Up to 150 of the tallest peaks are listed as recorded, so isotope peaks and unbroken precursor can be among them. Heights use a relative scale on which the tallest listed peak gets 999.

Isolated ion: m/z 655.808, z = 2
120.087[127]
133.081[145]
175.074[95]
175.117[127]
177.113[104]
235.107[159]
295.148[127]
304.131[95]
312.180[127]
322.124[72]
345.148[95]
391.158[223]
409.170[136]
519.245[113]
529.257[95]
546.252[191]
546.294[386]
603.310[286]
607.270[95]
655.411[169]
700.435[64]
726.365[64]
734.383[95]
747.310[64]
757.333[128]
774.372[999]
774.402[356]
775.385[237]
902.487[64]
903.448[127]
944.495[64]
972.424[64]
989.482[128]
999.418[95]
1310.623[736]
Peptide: SSFSQPMPHHR 90%
Elemental formula: C56H83N19O16S | Calculated mass: 1309.5986 Da | Share of listed intensity explained: 46% | Backbone bonds with an ion: 7 of 10 | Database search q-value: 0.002 | Protein: Uncharacterized aminotransferase jhp_0673 (jhp_0673, Q9ZLA7) | Residues: 17-27 | Protein's organism: Helicobacter pylori | Measured neutral mass: 1309.601 Da | Order taken from the database: P6-M7, P8-H9
Ion assignments: 175.07 b2, 175.12 y1, 235.11 SF internal, 295.15 y2-NH3, 304.13 b3-H2O, 312.18 y2, 391.16 b4-H2O, 409.17 b4, 529.26 y4-NH3, 546.29 y4, 747.31 b7-H2O, 774.37 y6, 989.48 y8, 999.42 b9

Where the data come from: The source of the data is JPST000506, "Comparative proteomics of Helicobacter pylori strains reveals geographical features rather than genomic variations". Conditions of this sample: organism: Helicobacter pylori. The protein sample was treated with trypsin for digestion.